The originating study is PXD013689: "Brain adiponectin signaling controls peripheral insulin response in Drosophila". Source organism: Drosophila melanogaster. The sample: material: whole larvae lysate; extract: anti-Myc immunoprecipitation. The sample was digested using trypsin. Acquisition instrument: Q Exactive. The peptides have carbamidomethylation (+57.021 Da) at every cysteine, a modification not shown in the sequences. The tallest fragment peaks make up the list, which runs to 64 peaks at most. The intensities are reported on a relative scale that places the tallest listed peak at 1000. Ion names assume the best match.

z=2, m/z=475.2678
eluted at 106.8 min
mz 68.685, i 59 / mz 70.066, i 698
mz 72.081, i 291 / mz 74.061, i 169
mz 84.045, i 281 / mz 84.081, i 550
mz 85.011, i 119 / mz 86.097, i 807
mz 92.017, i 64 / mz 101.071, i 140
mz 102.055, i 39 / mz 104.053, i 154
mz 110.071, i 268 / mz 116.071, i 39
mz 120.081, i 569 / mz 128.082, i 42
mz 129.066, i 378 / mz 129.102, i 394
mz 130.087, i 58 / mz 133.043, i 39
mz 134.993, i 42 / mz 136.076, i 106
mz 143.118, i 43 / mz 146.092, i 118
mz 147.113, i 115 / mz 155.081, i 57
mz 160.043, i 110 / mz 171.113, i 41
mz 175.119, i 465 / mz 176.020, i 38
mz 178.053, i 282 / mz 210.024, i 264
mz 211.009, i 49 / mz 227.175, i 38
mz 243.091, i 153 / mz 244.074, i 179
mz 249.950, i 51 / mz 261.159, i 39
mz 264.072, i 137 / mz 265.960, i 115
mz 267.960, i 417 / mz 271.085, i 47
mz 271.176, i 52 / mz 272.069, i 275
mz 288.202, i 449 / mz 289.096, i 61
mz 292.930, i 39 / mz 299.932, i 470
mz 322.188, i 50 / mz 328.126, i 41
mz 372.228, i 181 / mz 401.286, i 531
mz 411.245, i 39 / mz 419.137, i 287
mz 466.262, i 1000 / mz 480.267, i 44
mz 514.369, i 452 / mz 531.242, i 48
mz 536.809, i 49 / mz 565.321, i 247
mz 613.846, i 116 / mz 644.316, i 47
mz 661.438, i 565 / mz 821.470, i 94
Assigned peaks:
* 175.119 = y1+ +R
* 288.202 = y2+ +L
* 401.286 = y3+ +I
* 514.369 = y4+ +L
* 661.438 = y5+ +F
* 821.470 = y6+ +C
* 289.096 = b2+ +QC
* 271.176 = y2-NH3+
* 271.085 = b2-H2O+
* 272.069 = b2-NH3+
* 419.137 = b3-NH3+
* 531.242 = b4-H2O+
* 644.316 = b5-H2O+
* 101.071 = a1+
* 466.262 = precursor-H2O++
* 227.175 = int. LI
* 261.159 = int. FL
* 84.045 = immonium Q-NH3
* 86.097 = immonium L/I
* 120.081 = immonium F
* 133.043 = immonium C(cam)
Candidate: QCFLILR (99%)
Calculated mass: 948.5215 Da
Cleavages seen: 6 of 6
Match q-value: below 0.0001
Source protein: Aspartate--tRNA ligase, cytoplasmic (AspRS, Q9XYM1)
Location: 104-110
Protein's organism: Drosophila melanogaster
Precursor neutral mass: 948.521 Da